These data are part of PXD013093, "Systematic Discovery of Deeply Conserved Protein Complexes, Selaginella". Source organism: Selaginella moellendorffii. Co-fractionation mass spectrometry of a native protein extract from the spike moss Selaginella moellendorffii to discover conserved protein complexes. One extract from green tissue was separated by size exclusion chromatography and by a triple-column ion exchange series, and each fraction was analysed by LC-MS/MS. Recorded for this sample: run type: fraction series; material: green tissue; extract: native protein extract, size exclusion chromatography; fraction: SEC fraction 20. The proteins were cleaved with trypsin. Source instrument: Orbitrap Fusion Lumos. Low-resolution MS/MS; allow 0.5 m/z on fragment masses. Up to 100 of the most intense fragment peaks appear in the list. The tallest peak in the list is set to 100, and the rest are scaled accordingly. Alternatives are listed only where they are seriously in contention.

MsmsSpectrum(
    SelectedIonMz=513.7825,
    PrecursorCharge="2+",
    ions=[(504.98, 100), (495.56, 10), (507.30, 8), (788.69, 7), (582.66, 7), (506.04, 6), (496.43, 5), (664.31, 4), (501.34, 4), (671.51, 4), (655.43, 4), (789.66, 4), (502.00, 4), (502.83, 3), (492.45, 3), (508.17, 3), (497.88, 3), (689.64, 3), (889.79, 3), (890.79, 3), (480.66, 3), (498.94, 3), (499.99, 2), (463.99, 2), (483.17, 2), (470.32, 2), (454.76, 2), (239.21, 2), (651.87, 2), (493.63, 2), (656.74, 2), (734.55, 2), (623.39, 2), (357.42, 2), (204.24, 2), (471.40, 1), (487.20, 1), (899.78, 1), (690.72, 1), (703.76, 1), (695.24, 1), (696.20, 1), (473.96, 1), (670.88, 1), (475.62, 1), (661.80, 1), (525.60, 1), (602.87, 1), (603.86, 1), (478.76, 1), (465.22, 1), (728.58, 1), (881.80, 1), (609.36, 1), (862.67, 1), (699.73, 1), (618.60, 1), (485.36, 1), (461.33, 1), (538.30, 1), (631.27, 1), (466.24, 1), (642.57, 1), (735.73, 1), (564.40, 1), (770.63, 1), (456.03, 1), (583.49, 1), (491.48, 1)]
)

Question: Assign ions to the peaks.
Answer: 689.64 (y7); 788.69 (y8 +V); 889.79 (y9 +T); 671.51 (y7-H2O); 504.98 (prec-H2O^2+); 690.72 (y7 13C); 789.66 (y8 13C)

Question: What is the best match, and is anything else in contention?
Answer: HTVALTEAGK
Estimated probability: 99%

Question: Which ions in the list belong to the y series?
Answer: y7, y8 and y9.